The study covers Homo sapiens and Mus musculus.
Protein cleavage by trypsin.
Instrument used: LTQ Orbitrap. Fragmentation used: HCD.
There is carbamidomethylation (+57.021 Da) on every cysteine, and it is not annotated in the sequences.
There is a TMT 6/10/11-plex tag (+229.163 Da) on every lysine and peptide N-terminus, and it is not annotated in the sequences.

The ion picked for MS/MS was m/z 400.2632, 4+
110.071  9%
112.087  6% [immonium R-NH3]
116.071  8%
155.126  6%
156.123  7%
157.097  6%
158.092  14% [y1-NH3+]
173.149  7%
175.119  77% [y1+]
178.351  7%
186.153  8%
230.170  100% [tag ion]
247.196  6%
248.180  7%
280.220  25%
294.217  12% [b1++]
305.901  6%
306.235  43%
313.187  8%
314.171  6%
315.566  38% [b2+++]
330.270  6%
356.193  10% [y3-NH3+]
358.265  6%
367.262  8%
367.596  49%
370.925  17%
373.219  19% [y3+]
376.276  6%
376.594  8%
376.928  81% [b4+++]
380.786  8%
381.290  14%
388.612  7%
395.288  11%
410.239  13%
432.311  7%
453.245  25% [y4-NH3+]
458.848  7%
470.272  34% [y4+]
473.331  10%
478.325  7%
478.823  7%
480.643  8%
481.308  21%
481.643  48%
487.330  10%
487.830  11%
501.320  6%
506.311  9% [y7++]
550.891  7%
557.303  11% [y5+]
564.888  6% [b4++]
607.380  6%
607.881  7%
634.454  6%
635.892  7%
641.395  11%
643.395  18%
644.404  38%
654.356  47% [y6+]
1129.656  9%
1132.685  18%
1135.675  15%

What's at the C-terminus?
Arginine (R)

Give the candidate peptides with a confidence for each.
KKPSPPTR
Est. probability: 0.99

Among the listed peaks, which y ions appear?
y1, y3, y4, y5, y6 and y7.

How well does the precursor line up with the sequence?
Error -2.9 ppm vs. calculated m/z 400.2644.

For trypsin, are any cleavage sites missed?
It contains 1, located after K1.

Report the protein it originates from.
NHS-like protein 2 (NHSL2, Q5HYW2, Homo sapiens), residues 566 to 573.